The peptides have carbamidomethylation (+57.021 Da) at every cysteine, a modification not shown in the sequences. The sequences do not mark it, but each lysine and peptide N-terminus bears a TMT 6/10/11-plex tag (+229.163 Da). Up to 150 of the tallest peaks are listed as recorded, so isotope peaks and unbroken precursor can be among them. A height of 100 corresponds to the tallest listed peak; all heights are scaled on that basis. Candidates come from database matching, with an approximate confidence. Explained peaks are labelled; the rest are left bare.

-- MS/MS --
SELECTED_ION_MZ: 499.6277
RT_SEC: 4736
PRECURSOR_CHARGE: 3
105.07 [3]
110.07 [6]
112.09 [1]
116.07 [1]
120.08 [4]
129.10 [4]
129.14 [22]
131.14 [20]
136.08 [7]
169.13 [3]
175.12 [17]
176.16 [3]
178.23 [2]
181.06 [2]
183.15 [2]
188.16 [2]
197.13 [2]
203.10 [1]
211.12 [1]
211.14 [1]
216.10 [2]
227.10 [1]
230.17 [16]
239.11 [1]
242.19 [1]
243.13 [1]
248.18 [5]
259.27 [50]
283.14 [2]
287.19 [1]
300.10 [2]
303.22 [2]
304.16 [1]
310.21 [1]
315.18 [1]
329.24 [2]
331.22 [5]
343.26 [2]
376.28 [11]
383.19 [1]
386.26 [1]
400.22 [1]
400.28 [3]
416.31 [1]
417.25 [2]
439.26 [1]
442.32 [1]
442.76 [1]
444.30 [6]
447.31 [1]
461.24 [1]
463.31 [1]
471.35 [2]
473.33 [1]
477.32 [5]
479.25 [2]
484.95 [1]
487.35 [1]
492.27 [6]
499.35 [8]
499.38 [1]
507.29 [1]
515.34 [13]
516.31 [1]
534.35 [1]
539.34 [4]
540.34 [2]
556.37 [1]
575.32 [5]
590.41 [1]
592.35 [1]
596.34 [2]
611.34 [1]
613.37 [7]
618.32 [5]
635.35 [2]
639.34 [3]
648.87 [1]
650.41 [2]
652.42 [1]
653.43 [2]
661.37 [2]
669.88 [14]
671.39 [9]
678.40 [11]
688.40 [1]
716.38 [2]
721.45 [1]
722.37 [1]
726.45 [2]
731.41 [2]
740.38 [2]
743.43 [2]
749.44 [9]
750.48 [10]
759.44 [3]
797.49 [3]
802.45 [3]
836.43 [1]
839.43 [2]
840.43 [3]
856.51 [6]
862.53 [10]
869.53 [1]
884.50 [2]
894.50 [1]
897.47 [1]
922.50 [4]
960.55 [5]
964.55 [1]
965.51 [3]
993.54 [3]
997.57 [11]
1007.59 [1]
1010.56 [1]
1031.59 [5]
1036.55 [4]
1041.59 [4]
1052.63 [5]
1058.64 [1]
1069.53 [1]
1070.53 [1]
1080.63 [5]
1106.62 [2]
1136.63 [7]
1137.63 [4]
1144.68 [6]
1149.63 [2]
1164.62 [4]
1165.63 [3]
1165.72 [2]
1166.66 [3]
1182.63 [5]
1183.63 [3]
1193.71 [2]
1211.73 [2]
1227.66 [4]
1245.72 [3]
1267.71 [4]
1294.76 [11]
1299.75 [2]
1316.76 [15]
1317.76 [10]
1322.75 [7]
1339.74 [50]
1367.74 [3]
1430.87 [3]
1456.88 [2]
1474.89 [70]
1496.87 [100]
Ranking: not identified
Precursor neutral mass: 1495.861 Da

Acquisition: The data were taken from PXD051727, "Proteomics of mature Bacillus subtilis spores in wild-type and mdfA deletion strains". Source species: Bacillus subtilis PY79. The digest was prepared with trypsin. Instrument | Orbitrap Fusion.